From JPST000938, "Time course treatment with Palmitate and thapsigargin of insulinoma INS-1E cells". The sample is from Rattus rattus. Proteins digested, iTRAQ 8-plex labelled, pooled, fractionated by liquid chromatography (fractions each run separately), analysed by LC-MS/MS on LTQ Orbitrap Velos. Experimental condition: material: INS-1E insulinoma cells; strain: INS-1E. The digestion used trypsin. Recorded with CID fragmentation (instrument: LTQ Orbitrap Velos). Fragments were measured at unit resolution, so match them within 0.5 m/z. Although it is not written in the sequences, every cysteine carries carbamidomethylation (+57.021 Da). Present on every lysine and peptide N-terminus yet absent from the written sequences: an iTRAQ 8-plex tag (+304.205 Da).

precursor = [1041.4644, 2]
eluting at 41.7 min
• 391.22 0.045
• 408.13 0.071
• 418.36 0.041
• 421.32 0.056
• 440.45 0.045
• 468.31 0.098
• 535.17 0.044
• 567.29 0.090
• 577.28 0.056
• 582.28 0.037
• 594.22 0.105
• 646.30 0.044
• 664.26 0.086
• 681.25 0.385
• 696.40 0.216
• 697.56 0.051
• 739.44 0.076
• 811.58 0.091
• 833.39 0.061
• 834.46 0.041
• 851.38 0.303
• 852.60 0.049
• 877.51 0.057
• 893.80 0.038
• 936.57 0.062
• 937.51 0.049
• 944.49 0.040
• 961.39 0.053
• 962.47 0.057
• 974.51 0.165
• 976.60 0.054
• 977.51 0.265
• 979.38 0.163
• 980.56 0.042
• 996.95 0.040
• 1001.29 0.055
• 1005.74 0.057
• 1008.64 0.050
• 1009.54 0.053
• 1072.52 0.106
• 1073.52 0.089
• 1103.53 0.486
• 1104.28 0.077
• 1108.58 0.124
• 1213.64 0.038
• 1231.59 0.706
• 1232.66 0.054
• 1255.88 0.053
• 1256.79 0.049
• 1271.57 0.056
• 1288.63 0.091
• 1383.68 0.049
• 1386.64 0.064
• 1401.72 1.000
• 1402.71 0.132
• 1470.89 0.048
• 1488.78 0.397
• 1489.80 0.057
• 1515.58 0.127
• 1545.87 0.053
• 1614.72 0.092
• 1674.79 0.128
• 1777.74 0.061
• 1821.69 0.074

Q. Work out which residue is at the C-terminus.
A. The residue is glutamine (Q).

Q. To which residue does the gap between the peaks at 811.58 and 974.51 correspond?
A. With a residue mass of 163.06, tyrosine (Y) matches the gap of 162.93.

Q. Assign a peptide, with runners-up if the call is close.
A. YVEDYEQGLSGEM(ox)NQ
P(correct): 0.99

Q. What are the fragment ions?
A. y3-17 at 391.22; y3 at 408.13; b1 at 468.31; b2 at 567.29; y5-17 at 577.28; y5 at 594.22; y6-17 at 664.26; y6 at 681.25; b3 at 696.40; b3+i at 697.56; b4 at 811.58; y8-18 at 833.39; y8-18+i at 834.46; y8 at 851.38; y9-18 at 961.39; y9-17 at 962.47; b5 at 974.51; y9 at 979.38; y9+i at 980.56; b6 at 1103.53; y10 at 1108.58; b7-18 at 1213.64; b7 at 1231.59; b7+i at 1232.66; b8 at 1288.63; b9-18 at 1383.68; y12 at 1386.64; b9 at 1401.72; b9+i at 1402.71; b10 at 1488.78; b10+i at 1489.80; y13 at 1515.58; b11 at 1545.87; y14 at 1614.72; b12 at 1674.79; b13 at 1821.69

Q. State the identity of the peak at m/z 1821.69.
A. m/z 1821.69 is b13: the first 13 residues (YVEDYEQGLSGEM), charge 1+.

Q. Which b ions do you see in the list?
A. b1, b2, b3, b4, b5, b6, b7, b8, b9, b10, b11, b12 and b13.

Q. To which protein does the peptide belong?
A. P2X purinoceptor 4 (P2rx4, P51577, Rattus norvegicus), residues 374 to 388.

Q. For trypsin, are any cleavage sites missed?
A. Zero.